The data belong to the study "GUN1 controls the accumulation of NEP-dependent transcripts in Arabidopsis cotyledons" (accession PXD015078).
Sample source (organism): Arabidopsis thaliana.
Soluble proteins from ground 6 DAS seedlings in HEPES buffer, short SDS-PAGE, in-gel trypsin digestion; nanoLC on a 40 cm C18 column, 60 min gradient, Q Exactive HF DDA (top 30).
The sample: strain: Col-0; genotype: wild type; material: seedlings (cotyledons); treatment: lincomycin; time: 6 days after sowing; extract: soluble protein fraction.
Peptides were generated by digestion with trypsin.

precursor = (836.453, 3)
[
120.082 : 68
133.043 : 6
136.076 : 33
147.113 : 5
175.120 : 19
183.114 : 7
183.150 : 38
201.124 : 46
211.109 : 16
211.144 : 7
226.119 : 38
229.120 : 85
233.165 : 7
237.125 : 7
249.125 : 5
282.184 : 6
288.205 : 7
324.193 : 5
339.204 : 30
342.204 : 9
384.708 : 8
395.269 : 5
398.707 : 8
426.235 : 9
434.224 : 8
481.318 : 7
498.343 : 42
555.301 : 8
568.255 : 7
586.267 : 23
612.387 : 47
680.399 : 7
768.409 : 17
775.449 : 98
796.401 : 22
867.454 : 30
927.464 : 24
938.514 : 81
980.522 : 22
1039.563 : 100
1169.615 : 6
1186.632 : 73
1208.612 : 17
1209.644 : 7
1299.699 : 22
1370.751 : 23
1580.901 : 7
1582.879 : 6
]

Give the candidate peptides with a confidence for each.
EVIPQLSC(+57.02)PIALFTYYNPILR - 0.99

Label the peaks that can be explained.
175.120 y1+ | 288.205 y2+ | 498.343 y4+ | 612.387 y5+ | 775.449 y6+ | 938.514 y7+ | 1039.563 y8+ | 1186.632 y9+ | 1370.751 y11+ | 1580.901 y13+ | 229.120 b2+ | 342.204 b3+ | 680.399 b6+ | 927.464 b8+ | 481.318 y4-NH3+ | 1169.615 y9-NH3+ | 211.109 b2-H2O+ | 324.193 b3-H2O+ | 201.124 a2+ | 183.150 IP-CO internal | 211.144 IP internal | 226.119 PQ internal | 249.125 FT internal | 282.184 PIA internal | 339.204 IPQ internal | 395.269 PIAL internal | 426.235 PQLS internal | 586.267 PQLSC(+57.02) internal | 120.082 F immonium | 133.043 C(cam) immonium | 136.076 Y immonium

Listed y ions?
y1, y2, y4, y5, y6, y7, y8, y9, y11 and y13.

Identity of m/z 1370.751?
It is y11+ at m/z 1370.751: the last 11 residues (ALFTYYNPILR), charge 1+.